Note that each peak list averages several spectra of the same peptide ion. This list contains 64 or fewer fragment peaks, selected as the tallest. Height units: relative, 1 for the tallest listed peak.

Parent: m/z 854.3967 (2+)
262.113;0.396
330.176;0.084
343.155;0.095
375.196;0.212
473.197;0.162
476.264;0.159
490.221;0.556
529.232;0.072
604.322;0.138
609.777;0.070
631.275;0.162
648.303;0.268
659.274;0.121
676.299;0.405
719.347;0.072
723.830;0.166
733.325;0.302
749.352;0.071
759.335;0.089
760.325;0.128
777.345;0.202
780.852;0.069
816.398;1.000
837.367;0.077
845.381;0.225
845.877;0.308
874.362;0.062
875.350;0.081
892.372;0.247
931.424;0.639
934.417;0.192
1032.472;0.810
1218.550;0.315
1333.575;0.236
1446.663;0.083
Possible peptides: {"FNLDWTDPDQSLEK": 0.99}
Elemental formula: C76H110N18O27
Calculated monoisotopic mass: 1706.7788 Da
Intensity explained: 90%
Bond coverage: 10 of 13
Explained peaks:
262.113;0.396 "b2"
330.176;0.084 "unknown"
343.155;0.095 "int(NLD)"
375.196;0.212 "b3"
473.197;0.162 "b4-NH3"
476.264;0.159 "y4"
490.221;0.556 "b4"
529.232;0.072 "int(NLDW)"
604.322;0.138 "y5"
609.777;0.070 "y10^2+"
631.275;0.162 "unknown"
648.303;0.268 "a5"
659.274;0.121 "b5-NH3"
676.299;0.405 "b5"
719.347;0.072 "y6"
723.830;0.166 "y12^2+"
733.325;0.302 "unknown"
749.352;0.071 "a6"
759.335;0.089 "b6-H2O"
760.325;0.128 "b6-NH3"
777.345;0.202 "b6"
780.852;0.069 "y13^2+"
816.398;1.000 "y7"
837.367;0.077 "unknown"
845.381;0.225 "prec-H2O^2+"
845.877;0.308 "prec-NH3^2+"
874.362;0.062 "b7-H2O"
875.350;0.081 "b7-NH3"
892.372;0.247 "b7"
931.424;0.639 "y8"
934.417;0.192 "unknown"
1032.472;0.810 "y9"
1218.550;0.315 "y10"
1333.575;0.236 "y11"
1446.663;0.083 "y12"

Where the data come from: The sample analysed here came from Zea mays. The spectra were recorded with CID fragmentation.